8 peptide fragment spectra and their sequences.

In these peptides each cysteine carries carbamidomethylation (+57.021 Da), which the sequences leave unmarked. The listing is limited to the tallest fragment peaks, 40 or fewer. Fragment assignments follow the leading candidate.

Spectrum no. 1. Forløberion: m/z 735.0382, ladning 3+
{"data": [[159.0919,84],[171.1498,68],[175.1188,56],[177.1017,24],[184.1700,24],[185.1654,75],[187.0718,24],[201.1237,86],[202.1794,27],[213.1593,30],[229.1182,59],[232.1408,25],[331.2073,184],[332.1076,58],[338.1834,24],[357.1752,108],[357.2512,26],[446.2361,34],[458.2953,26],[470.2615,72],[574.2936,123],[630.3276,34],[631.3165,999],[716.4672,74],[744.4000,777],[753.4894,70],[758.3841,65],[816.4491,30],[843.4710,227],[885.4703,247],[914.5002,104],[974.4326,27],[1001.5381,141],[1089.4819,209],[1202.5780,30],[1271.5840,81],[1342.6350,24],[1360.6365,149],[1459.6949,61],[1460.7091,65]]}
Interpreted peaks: 175.12 is y1, 232.14 is y2, 331.21 is y3, 446.24 is y4, 574.29 is y5, 631.32 is y6, 744.40 is y7, 843.47 is y8, 914.50 is y9, 1001.54 is y10, 630.33 is b5, 758.38 is b6, 1089.48 is b9, 1202.58 is b10, 1360.64 is b12, 1459.69 is b13, 1271.58 is b11-H2O, 1342.64 is b12-H2O, 185.17 is int VI-CO, 201.12 is int SL, 213.16 is int VI, 229.12 is int DL, 332.11 is int SED, 159.09 is imm. W, 1460.71 is b13 isotope
Candidate sequences:
* KDSLWQSEDLSAVIGQDVGR (confident)

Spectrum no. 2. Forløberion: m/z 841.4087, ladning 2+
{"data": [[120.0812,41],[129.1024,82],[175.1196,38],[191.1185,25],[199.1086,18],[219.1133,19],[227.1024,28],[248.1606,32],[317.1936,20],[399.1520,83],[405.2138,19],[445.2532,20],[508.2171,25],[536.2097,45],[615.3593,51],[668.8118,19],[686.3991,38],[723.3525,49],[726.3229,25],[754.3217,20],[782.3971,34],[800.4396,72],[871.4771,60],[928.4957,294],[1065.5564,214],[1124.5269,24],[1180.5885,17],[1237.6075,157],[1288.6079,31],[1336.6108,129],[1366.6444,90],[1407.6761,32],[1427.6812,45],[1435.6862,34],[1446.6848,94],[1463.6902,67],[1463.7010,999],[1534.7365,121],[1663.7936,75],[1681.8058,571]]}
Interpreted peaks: 175.12 is y1, 317.19 is y3, 445.25 is y4, 615.36 is y6, 686.40 is y7, 800.44 is y8, 871.48 is y9, 928.50 is y10, 1065.56 is y11, 1180.59 is y12, 1237.61 is y13, 1366.64 is y14, 1463.70 is y15, 1534.74 is y16, 219.11 is b2, 754.32 is b7, 1446.68 is y15-NH3, 723.35 is y15-H2O++, 191.12 is a2, 726.32 is a7, 1681.81 is parent, 199.11 is int PE-CO, 227.10 is int PE, 399.15 is int PEGD, 536.21 is int PEGDH, 120.08 is imm. F
Candidate sequences:
* FAPEGDHGANAGLQAAR (confident)

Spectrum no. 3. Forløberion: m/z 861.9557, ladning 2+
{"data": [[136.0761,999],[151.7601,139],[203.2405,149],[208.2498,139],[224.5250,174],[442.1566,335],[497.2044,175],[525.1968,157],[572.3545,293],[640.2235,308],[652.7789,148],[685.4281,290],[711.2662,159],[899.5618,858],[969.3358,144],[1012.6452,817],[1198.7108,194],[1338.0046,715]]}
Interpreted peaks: 572.35 is y5, 685.43 is y6, 899.56 is y8, 1012.65 is y9, 1198.71 is y11, 525.20 is b4, 640.22 is b5, 711.27 is b6, 497.20 is a4, 442.16 is int YYD, 136.08 is imm. Y
Candidate sequences:
* [-17.0265]-QSYYDALTLINGLLR (probable)

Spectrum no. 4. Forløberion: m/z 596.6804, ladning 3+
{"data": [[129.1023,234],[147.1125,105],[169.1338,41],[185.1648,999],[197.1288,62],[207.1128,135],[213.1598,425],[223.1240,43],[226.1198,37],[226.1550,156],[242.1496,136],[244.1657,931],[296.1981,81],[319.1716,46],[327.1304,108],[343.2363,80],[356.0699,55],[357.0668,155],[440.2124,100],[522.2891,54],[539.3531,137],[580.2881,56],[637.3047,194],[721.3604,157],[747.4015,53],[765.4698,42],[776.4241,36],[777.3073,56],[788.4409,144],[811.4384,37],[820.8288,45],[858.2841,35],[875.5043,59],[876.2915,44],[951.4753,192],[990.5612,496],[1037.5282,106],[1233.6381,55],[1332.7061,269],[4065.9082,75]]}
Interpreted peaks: 147.11 is y1, 244.17 is y2, 343.24 is y3, 539.35 is y5, 990.56 is y9, 788.44 is y15++, 213.16 is b2, 129.10 is y1-H2O, 226.16 is y2-H2O, 875.50 is y8-H2O, 185.16 is a2, 169.13 is int PV-CO, 197.13 is int PV, 226.12 is int PQ, 296.20 is int PVV, 522.29 is int PEPVV
Candidate sequences:
* LVADGTIKPQPEPVVPK (probable)

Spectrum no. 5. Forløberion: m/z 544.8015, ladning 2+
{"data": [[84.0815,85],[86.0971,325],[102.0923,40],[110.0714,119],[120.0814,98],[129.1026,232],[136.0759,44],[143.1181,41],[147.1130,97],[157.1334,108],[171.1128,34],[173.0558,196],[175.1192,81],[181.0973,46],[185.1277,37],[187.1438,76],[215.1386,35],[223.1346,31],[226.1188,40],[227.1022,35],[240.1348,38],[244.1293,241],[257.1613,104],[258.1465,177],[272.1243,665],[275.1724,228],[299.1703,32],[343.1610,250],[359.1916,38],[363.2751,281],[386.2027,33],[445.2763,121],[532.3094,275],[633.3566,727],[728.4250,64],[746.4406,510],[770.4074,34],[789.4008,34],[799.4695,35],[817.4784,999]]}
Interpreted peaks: 147.11 is y1, 275.17 is y2, 445.28 is y4, 532.31 is y5, 633.36 is y6, 746.44 is y7, 817.48 is y8, 173.06 is b2, 272.12 is b3, 343.16 is b4, 129.10 is y1-H2O, 257.16 is y2-H2O, 258.15 is y2-NH3, 728.43 is y7-H2O, 799.47 is y8-H2O, 244.13 is a3, 143.12 is int VA-CO, 157.13 is int AL-CO, 171.11 is int VA, 185.13 is int AL, 187.14 is int LT-CO, 215.14 is int LT, 299.17 is int GIQ, 359.19 is int LTSG, 386.20 is int SGIQ, 84.08 is imm. K-NH3, 86.10 is imm. L/I
Candidate sequences:
* DGVALTSGIQK (confident)

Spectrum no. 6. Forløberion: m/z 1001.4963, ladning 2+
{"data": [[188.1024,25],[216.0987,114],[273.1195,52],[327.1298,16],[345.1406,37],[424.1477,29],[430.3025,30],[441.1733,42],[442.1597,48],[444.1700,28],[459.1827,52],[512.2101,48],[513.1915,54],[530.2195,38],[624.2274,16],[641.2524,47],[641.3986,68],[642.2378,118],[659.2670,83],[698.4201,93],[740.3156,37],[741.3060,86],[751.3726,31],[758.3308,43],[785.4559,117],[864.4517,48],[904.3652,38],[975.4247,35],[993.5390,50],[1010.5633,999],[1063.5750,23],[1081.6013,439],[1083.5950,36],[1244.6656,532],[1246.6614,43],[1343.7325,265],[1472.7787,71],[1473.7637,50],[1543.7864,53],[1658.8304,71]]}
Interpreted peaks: 430.30 is y4, 641.40 is y6, 698.42 is y7, 785.46 is y8, 1010.56 is y10, 1081.60 is y11, 1244.67 is y12, 1343.73 is y13, 1472.78 is y14, 1658.83 is y16, 216.10 is b2, 273.12 is b3, 459.18 is b5, 530.22 is b6, 659.27 is b7, 758.33 is b8, 993.54 is y10-NH3, 327.13 is b4-NH3, 441.17 is b5-H2O, 442.16 is b5-NH3, 512.21 is b6-H2O, 513.19 is b6-NH3, 641.25 is b7-H2O, 642.24 is b7-NH3, 740.32 is b8-H2O, 741.31 is b8-NH3, 904.37 is b9-NH3, 188.10 is a2, 345.14 is int TGAD
Candidate sequences:
* NTGADAEVYAPQSGPNGLIK (confident)

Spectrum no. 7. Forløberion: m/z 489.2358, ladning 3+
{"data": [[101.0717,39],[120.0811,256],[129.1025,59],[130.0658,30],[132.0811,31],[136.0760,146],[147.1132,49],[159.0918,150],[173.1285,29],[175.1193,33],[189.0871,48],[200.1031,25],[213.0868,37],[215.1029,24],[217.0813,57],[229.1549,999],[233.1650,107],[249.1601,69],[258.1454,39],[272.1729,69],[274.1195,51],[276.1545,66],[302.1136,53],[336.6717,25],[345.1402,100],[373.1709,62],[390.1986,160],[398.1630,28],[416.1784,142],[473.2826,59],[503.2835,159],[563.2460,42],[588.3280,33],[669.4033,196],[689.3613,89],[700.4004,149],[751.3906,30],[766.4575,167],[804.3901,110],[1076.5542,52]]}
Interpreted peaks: 147.11 is y1, 276.15 is y2, 390.20 is y3, 503.28 is y4, 689.36 is y5, 804.39 is y6, 217.08 is b2, 345.14 is b3, 416.18 is b4, 563.25 is b5, 129.10 is y1-H2O, 258.15 is y2-H2O, 130.07 is y2-NH3++, 373.17 is y3-NH3, 336.67 is y5-NH3++, 398.16 is b4-H2O, 189.09 is a2, 101.07 is imm. Q, 120.08 is imm. F, 159.09 is imm. W
Candidate sequences:
* SEQAFVDWINEK (confident)

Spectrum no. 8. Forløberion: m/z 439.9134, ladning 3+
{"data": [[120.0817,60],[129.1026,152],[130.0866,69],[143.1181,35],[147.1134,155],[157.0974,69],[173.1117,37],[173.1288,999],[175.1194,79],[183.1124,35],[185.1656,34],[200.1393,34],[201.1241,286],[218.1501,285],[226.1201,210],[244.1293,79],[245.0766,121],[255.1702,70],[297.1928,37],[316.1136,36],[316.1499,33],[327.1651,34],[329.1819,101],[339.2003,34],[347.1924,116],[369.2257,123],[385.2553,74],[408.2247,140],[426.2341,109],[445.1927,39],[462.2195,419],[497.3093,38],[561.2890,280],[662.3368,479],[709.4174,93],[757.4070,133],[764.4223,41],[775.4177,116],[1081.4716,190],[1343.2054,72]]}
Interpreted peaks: 147.11 is y1, 218.15 is y2, 347.19 is y3, 462.22 is y4, 561.29 is y5, 662.34 is y6, 775.42 is y7, 201.12 is b2, 129.10 is y1-H2O, 130.09 is y1-NH3, 200.14 is y2-H2O, 329.18 is y3-H2O, 445.19 is y4-NH3, 757.41 is y7-H2O, 183.11 is b2-H2O, 339.20 is b4-H2O, 426.23 is b5-H2O, 173.13 is a2, 157.10 is int VG, 226.12 is int VGS-H2O, 244.13 is int VGS, 245.08 is int DE, 316.11 is int DEA, 316.15 is int TVD
Candidate sequences:
* SLVGSVLTVDEAK (confident)

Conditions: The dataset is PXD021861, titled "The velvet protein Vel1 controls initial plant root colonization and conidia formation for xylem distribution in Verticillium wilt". Source organism: Verticillium dahliae JR2. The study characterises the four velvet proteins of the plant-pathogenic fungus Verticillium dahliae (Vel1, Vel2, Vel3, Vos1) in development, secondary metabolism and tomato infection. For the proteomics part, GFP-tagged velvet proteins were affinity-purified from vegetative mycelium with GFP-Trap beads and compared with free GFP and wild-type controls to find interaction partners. Enzyme: trypsin. Acquisition instrument: Q Exactive HF. Fragments with a clear isotope pattern were recalculated as singly charged ions.